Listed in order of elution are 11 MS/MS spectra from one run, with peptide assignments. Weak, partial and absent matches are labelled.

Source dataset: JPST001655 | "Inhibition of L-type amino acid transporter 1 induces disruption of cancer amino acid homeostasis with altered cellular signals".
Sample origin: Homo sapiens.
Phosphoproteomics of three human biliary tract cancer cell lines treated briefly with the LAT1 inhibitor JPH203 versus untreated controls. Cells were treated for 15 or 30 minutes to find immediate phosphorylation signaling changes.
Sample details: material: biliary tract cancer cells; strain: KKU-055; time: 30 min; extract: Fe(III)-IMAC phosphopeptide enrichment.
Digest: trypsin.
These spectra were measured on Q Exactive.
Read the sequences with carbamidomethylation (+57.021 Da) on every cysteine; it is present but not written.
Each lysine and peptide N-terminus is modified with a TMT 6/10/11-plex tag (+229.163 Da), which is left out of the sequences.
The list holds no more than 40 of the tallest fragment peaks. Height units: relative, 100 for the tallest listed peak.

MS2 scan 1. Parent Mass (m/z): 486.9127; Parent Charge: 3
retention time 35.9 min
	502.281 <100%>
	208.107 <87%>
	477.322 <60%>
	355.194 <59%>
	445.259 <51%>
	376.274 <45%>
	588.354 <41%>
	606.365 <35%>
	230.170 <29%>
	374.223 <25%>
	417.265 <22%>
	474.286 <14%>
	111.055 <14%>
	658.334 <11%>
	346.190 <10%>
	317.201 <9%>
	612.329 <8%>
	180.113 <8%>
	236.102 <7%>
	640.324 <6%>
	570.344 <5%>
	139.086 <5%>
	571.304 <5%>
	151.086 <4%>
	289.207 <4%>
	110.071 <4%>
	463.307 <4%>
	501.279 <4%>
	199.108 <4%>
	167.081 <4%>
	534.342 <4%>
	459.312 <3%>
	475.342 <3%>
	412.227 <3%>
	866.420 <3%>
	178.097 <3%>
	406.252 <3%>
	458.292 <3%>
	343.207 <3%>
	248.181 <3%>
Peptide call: SGAGSS[Phospho]PETK
Confidence: moderate
Could also be: SGAGS[Phospho]SPETK - very weak
Ion assignments (first sequence):
m/z 376.27: y1
m/z 477.32: y2
m/z 606.37: y3
m/z 317.20: b1
m/z 374.22: b2
m/z 445.26: b3
m/z 502.28: b4
m/z 459.31: y2-H2O
m/z 588.35: y3-H2O
m/z 343.21: y4-H2O++
m/z 571.30: b5-H2O
m/z 658.33: b6-H3PO4
m/z 289.21: a1
m/z 417.27: a3
m/z 474.29: a4
m/z 230.17: whole tag

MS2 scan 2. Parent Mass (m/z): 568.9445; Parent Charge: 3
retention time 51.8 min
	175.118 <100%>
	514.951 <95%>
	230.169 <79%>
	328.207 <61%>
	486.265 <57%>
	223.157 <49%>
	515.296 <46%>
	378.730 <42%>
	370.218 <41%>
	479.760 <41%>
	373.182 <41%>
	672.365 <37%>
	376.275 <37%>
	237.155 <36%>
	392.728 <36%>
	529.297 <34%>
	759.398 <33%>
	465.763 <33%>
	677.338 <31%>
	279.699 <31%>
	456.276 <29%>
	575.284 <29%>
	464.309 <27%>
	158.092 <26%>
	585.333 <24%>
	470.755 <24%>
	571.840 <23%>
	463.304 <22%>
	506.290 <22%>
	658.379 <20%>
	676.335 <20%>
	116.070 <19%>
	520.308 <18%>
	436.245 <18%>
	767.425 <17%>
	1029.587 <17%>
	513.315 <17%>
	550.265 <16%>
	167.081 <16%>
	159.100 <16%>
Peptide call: RSLS[Phospho]ESSVIM[Oxidation]DR
Confidence: strong
Modifications: phosphorylation on S4 and oxidation on M10 | Calculated monoisotopic mass: 1703.8116 Da | Cleavages seen: 3 of 11
Ion assignments:
m/z 175.12: y1
m/z 550.27: y4
m/z 237.16: b2++
m/z 158.09: y1-NH3
m/z 373.18: y3-CH4SO
m/z 486.27: y4-CH4SO
m/z 585.33: y5-CH4SO
m/z 672.37: y6-CH4SO
m/z 759.40: y7-CH4SO
m/z 456.28: b2-NH3
m/z 328.21: b4-H3PO4++
m/z 392.73: b5-H3PO4++
m/z 436.25: b6-H3PO4++
m/z 479.76: b7-H3PO4++
m/z 529.30: b8-H3PO4++
m/z 230.17: whole tag

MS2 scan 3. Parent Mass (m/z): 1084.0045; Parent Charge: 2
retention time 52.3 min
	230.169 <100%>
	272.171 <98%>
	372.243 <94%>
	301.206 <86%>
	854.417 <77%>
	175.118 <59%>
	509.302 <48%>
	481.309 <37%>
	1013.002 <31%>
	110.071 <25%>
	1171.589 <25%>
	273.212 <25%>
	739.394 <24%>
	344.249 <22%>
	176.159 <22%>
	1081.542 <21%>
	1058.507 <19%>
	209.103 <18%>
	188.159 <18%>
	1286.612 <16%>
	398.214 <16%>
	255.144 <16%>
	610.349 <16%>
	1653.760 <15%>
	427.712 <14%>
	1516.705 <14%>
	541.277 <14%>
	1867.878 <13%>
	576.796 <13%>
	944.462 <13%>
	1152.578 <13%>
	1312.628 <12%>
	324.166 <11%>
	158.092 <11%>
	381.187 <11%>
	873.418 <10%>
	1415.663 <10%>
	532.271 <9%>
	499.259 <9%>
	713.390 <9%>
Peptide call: AAHTEDINACTLTTS[Phospho]PR
Confidence: moderate
Could also be: AAHTEDINACTLT[Phospho]TSPR - very weak; AAHTEDINACTLTT[Phospho]SPR - very weak; AAHTEDINACT[Phospho]LTTSPR - very weak
Ion assignments (first sequence):
m/z 175.12: y1
m/z 272.17: y2
m/z 301.21: b1
m/z 372.24: b2
m/z 509.30: b3
m/z 610.35: b4
m/z 739.39: b5
m/z 854.42: b6
m/z 1081.54: b8
m/z 541.28: b8++
m/z 1152.58: b9
m/z 576.80: b9++
m/z 158.09: y1-NH3
m/z 255.14: y2-NH3
m/z 532.27: b8-H2O++
m/z 273.21: a1
m/z 344.25: a2
m/z 481.31: a3
m/z 209.10: internal-AH
m/z 110.07: imm(H)
m/z 230.17: whole tag

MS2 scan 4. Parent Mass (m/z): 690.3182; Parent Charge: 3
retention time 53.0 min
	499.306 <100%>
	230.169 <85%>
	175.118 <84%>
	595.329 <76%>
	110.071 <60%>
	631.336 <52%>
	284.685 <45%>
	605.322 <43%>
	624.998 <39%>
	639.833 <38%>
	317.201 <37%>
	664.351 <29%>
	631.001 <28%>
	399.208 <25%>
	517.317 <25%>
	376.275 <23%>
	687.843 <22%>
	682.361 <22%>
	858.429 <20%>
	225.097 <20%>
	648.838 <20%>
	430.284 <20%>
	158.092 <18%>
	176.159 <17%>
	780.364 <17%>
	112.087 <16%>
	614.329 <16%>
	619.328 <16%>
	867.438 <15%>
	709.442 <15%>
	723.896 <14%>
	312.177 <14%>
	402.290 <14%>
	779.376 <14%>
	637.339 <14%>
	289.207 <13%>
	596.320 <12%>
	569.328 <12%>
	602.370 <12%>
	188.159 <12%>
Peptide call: SLS[Phospho]PLGGRDDS[Phospho]PVSHR
Confidence: very strong
Modifications: phosphorylation on S3 and phosphorylation on S11 | Calculated monoisotopic mass: 2067.9343 Da | Cleavages seen: 6 of 15
Ion assignments:
m/z 175.12: y1
m/z 312.18: y2
m/z 399.21: y3
m/z 595.33: y5
m/z 317.20: b1
m/z 430.28: b2
m/z 158.09: y1-NH3
m/z 664.35: y6-H3PO4
m/z 779.38: y7-H3PO4
m/z 687.84: y13-H3PO4++
m/z 499.31: b3-H3PO4
m/z 709.44: b5-H3PO4
m/z 605.32: b10-H3PO4++
m/z 289.21: a1
m/z 402.29: a2
m/z 225.10: internal-SH
m/z 110.07: imm(H)
m/z 112.09: imm(R-NH3)
m/z 230.17: whole tag

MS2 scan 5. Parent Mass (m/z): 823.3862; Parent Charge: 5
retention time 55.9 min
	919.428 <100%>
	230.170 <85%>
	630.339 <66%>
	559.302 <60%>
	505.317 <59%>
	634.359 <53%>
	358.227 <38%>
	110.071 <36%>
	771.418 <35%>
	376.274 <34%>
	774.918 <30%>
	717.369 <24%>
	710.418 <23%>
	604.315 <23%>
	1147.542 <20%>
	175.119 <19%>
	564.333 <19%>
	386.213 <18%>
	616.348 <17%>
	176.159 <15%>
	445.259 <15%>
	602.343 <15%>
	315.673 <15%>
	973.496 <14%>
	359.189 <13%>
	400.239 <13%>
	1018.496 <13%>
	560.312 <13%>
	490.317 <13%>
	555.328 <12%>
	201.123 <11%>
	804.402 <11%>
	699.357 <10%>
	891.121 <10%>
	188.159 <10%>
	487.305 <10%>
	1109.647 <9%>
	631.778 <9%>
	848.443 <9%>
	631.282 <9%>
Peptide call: QSNASSDVEVEEKETS[Phospho]VS[Phospho]KEDTDHEEK
Confidence: very weak
Could also be: QSNASSDVEVEEKET[Phospho]S[Phospho]VSKEDTDHEEK - very weak; QSNASSDVEVEEKET[Phospho]SVS[Phospho]KEDTDHEEK - very weak; QSNASSDVEVEEKETS[Phospho]VSKEDT[Phospho]DHEEK - very weak
Ion assignments (first sequence):
m/z 376.27: y1
m/z 505.32: y2
m/z 634.36: y3
m/z 771.42: y4
m/z 386.21: y4++
m/z 358.23: b1
m/z 445.26: b2
m/z 559.30: b3
m/z 630.34: b4
m/z 717.37: b5
m/z 804.40: b6
m/z 919.43: b7
m/z 1018.50: b8
m/z 1147.54: b9
m/z 487.31: y2-H2O
m/z 616.35: y3-H2O
m/z 699.36: b5-H2O
m/z 602.34: a4
m/z 110.07: imm(H)
m/z 230.17: whole tag

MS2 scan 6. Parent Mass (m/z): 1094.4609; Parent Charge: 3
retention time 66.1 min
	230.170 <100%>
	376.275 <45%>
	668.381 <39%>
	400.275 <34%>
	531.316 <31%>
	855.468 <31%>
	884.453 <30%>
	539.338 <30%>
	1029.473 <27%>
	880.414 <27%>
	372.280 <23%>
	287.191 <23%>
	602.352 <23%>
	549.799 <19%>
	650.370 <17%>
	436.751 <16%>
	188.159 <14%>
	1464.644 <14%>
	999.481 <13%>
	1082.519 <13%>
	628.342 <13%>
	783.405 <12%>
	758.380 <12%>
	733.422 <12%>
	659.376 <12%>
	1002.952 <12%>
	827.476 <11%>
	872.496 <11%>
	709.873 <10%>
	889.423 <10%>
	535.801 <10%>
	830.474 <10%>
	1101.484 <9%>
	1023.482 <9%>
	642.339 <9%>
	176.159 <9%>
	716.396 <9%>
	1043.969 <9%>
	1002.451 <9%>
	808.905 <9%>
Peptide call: GLMAGGRPEGQYS[Phospho]EDEDT[Phospho]DTDEYK
Confidence: very strong
Modifications: phosphorylation on S13 and phosphorylation on T18 | Calculated monoisotopic mass: 3280.3562 Da | Cleavages seen: 15 of 23
Ion assignments:
m/z 376.28: y1
m/z 539.34: y2
m/z 668.38: y3
m/z 783.41: y4
m/z 884.45: y5
m/z 999.48: y6
m/z 287.19: b1
m/z 400.28: b2
m/z 531.32: b3
m/z 602.35: b4
m/z 659.38: b5
m/z 716.40: b6
m/z 872.50: b7
m/z 436.75: b7++
m/z 549.80: b9++
m/z 642.34: b11++
m/z 650.37: y3-H2O
m/z 1082.52: y7-H3PO4
m/z 855.47: b7-NH3
m/z 758.38: b13-H3PO4++
m/z 880.41: b15-H3PO4++
m/z 1002.45: b17-H3PO4++
m/z 372.28: a2
m/z 230.17: whole tag
m/z 1002.95: b17-H3PO4++ isotope

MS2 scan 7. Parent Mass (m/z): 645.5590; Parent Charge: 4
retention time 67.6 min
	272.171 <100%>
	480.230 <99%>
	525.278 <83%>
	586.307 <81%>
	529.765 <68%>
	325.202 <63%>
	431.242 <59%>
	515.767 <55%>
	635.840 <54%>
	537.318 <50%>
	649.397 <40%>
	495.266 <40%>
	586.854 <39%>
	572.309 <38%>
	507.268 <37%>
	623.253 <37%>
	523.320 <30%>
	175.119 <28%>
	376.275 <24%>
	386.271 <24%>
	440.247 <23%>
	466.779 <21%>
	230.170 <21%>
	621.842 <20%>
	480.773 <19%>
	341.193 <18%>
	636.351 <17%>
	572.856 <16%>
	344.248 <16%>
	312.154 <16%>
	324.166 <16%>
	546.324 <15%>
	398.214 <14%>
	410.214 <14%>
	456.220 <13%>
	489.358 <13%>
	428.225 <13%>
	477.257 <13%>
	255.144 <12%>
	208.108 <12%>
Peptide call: RPPS[Phospho]PDVIVLSDNEQPSS[Phospho]PR
Confidence: very strong
Modifications: phosphorylation on S4 and phosphorylation on S18 | Calculated monoisotopic mass: 2578.2033 Da | Cleavages seen: 8 of 19
Ion assignments:
m/z 175.12: y1
m/z 272.17: y2
m/z 623.25: y5
m/z 386.27: b1
m/z 480.23: b6++
m/z 529.77: b7++
m/z 586.31: b8++
m/z 635.84: b9++
m/z 255.14: y2-NH3
m/z 341.19: y3-H3PO4
m/z 428.23: y4-H3PO4
m/z 525.28: y5-H3PO4
m/z 649.40: b4-H3PO4
m/z 325.20: b4-H3PO4++
m/z 431.24: b6-H3PO4++
m/z 480.77: b7-H3PO4++
m/z 537.32: b8-H3PO4++
m/z 586.85: b9-H3PO4++
m/z 312.15: internal-PDV
m/z 230.17: whole tag

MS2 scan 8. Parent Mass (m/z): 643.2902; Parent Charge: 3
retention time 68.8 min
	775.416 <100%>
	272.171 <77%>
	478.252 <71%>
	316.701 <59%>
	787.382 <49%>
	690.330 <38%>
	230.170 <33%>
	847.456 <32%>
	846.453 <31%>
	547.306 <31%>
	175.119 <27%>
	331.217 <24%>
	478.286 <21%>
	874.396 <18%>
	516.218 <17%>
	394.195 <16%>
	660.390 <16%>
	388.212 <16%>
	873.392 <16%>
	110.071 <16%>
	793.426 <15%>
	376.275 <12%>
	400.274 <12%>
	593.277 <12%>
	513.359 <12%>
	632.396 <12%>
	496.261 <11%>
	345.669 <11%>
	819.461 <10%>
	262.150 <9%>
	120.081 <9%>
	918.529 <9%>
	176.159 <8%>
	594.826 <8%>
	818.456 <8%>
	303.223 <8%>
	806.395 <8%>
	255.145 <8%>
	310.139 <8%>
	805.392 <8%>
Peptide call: TFS[Phospho]LDAVPPDHS[Phospho]PR
Confidence: very strong
Modifications: phosphorylation on S3 and phosphorylation on S12 | Calculated monoisotopic mass: 1926.8481 Da | Cleavages seen: 5 of 13
Ion assignments:
m/z 175.12: y1
m/z 272.17: y2
m/z 331.22: b1
m/z 478.29: b2
m/z 873.39: b5
m/z 255.15: y2-NH3
m/z 478.25: y4-H3PO4
m/z 593.28: y5-H3PO4
m/z 690.33: y6-H3PO4
m/z 345.67: y6-H3PO4++
m/z 787.38: y7-H3PO4
m/z 394.20: y7-H3PO4++
m/z 547.31: b3-H3PO4
m/z 660.39: b4-H3PO4
m/z 775.42: b5-H3PO4
m/z 846.45: b6-H3PO4
m/z 303.22: a1
m/z 310.14: internal-PPD
m/z 110.07: imm(H)
m/z 120.08: imm(F)
m/z 230.17: whole tag
m/z 847.46: b6-H3PO4 isotope

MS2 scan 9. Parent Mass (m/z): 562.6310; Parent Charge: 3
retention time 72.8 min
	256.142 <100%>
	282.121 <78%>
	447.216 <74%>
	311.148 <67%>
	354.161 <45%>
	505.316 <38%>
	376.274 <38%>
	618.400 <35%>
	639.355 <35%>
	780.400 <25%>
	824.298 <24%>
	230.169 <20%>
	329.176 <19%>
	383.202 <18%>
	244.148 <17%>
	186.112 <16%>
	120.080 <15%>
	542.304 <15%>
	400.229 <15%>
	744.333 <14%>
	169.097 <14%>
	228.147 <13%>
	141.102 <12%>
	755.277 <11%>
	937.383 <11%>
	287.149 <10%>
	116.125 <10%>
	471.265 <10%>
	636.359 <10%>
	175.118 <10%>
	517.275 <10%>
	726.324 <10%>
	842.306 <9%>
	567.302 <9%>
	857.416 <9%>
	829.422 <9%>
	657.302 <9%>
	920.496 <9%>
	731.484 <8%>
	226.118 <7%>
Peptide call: S[Phospho]NEDSLILEK
Confidence: very strong
Modifications: phosphorylation on S1 | Calculated monoisotopic mass: 1684.8690 Da | Cleavages seen: 6 of 9
Ion assignments:
m/z 376.27: y1
m/z 505.32: y2
m/z 618.40: y3
m/z 731.48: y4
m/z 755.28: b4
m/z 842.31: b5
m/z 636.36: y9-H2O++
m/z 657.30: b4-H3PO4
m/z 744.33: b5-H3PO4
m/z 824.30: b5-H2O
m/z 857.42: b6-H3PO4
m/z 937.38: b6-H2O
m/z 230.17: whole tag

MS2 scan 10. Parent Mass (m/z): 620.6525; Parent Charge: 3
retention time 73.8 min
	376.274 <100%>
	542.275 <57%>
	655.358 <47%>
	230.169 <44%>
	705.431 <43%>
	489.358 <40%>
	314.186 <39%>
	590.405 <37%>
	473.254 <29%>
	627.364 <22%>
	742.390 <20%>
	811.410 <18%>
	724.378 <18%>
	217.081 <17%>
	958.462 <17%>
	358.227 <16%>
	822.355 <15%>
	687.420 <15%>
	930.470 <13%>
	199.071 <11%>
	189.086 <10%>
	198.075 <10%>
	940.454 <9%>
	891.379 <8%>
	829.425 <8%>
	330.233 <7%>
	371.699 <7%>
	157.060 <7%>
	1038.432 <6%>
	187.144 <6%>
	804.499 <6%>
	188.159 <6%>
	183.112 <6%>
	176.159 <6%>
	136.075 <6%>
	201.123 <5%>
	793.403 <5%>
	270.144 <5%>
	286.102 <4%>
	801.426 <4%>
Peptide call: QDS[Phospho]LSSEVDTLK
Confidence: very strong
Modifications: phosphorylation on S3 | Calculated monoisotopic mass: 1858.9331 Da | Cleavages seen: 7 of 11
Ion assignments:
m/z 376.27: y1
m/z 489.36: y2
m/z 590.41: y3
m/z 705.43: y4
m/z 804.50: y5
m/z 358.23: b1
m/z 473.25: b2
m/z 687.42: y4-H2O
m/z 542.28: b3-H3PO4
m/z 655.36: b4-H3PO4
m/z 742.39: b5-H3PO4
m/z 822.36: b5-H2O
m/z 829.43: b6-H3PO4
m/z 958.46: b7-H3PO4
m/z 1038.43: b7-H2O
m/z 330.23: a1
m/z 930.47: p++
m/z 183.11: internal-LS-H2O
m/z 189.09: internal-SE-CO
m/z 199.07: internal-SE-H2O
m/z 201.12: internal-LS
m/z 217.08: internal-SE
m/z 230.17: whole tag

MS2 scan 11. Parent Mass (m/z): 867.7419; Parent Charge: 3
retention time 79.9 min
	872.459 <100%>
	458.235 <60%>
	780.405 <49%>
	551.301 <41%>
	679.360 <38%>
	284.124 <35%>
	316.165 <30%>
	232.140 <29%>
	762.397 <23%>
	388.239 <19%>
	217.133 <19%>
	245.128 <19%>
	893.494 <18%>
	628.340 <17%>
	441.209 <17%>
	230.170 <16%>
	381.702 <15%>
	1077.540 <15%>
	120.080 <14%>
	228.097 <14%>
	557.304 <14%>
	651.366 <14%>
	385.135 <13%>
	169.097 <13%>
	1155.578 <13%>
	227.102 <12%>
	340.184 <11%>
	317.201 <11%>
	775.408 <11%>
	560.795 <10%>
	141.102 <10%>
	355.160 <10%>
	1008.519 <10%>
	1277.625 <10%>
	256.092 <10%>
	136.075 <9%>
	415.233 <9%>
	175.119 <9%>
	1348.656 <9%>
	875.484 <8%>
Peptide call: SAYQTIDS[Phospho]AEAPADPFAVPEGR
Confidence: very strong
Modifications: phosphorylation on S8 | Calculated monoisotopic mass: 2600.1999 Da | Cleavages seen: 15 of 21
Ion assignments:
m/z 175.12: y1
m/z 232.14: y2
m/z 458.24: y4
m/z 557.30: y5
m/z 628.34: y6
m/z 775.41: y7
m/z 872.46: y8
m/z 1155.58: y11
m/z 317.20: b1
m/z 388.24: b2
m/z 551.30: b3
m/z 679.36: b4
m/z 780.41: b5
m/z 893.49: b6
m/z 1008.52: b7
m/z 441.21: y4-NH3
m/z 762.40: b5-H2O
m/z 875.48: b6-H2O
m/z 1077.54: b8-H3PO4
m/z 1277.63: b10-H3PO4
m/z 1348.66: b11-H3PO4
m/z 651.37: a4
m/z 141.10: internal-AP-CO
m/z 169.10: internal-AP
m/z 217.13: internal-PF-CO
m/z 227.10: internal-PE
m/z 245.13: internal-PF
m/z 284.12: internal-PAD
m/z 316.17: internal-PFA
m/z 355.16: internal-APAD
m/z 415.23: internal-PFAV
m/z 120.08: imm(F)
m/z 136.08: imm(Y)
m/z 230.17: whole tag